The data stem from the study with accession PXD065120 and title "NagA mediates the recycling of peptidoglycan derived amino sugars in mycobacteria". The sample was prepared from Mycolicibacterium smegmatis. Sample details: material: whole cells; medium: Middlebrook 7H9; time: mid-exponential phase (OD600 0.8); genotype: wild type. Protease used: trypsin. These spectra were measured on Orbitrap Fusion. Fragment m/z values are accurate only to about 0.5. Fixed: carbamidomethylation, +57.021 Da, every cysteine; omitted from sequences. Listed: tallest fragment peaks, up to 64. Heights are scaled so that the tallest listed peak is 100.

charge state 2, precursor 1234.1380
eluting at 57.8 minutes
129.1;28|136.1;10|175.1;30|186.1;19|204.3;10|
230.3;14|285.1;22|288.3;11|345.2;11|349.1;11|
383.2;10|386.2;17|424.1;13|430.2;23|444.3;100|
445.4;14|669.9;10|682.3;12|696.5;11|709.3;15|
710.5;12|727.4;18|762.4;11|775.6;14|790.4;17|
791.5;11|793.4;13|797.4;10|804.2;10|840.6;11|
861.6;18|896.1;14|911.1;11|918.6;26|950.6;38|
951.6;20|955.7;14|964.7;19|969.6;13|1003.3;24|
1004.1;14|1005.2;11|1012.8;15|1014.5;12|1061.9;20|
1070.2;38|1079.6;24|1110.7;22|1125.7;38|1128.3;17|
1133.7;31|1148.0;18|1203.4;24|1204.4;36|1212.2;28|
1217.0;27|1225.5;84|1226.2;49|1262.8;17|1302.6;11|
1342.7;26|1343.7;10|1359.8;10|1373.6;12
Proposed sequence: TAGVPNHLAGPPDDERIPADVLGR
Chance of being right: 99%
Competing matches: n/a
Chemical formula: C106H171N33O35 | Share of listed intensity explained: 41% | Bonds covered: 13 of 23 | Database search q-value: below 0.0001 | Precursor neutral mass: 2466.261 Da
Ion assignments:
129.1;28 "unassigned"|136.1;10 "unassigned"|175.1;30 "y1"|186.1;19 "unassigned"|204.3;10 "unassigned"|
230.3;14 "b3"|285.1;22 "unassigned"|288.3;11 "unassigned"|345.2;11 "y3"|349.1;11 "unassigned"|
383.2;10 "unassigned"|386.2;17 "unassigned"|424.1;13 "unassigned"|430.2;23 "unassigned"|444.3;100 "y4"|
445.4;14 "y4+i"|669.9;10 "unassigned"|682.3;12 "unassigned"|696.5;11 "unassigned"|709.3;15 "unassigned"|
710.5;12 "unassigned"|727.4;18 "y7"|762.4;11 "a8"|775.6;14 "y14(2+)"|790.4;17 "b8"|
791.5;11 "b8+i"|793.4;13 "unassigned"|797.4;10 "unassigned"|804.2;10 "y15(2+)"|840.6;11 "y8"|
861.6;18 "b9"|896.1;14 "y17(2+)"|911.1;11 "unassigned"|918.6;26 "b10"|950.6;38 "unassigned"|
951.6;20 "unassigned"|955.7;14 "unassigned"|964.7;19 "y18(2+)"|969.6;13 "unassigned"|1003.3;24 "unassigned"|
1004.1;14 "unassigned"|1005.2;11 "unassigned"|1012.8;15 "unassigned"|1014.5;12 "unassigned"|1061.9;20 "unassigned"|
1070.2;38 "y20(2+)"|1079.6;24 "unassigned"|1110.7;22 "unassigned"|1125.7;38 "y10"|1128.3;17 "unassigned"|
1133.7;31 "unassigned"|1148.0;18 "unassigned"|1203.4;24 "unassigned"|1204.4;36 "unassigned"|1212.2;28 "unassigned"|
1217.0;27 "unassigned"|1225.5;84 "precursor-H2O(2+)"|1226.2;49 "unassigned"|1262.8;17 "unassigned"|1302.6;11 "unassigned"|
1342.7;26 "b14"|1343.7;10 "b14+i"|1359.8;10 "unassigned"|1373.6;12 "unassigned"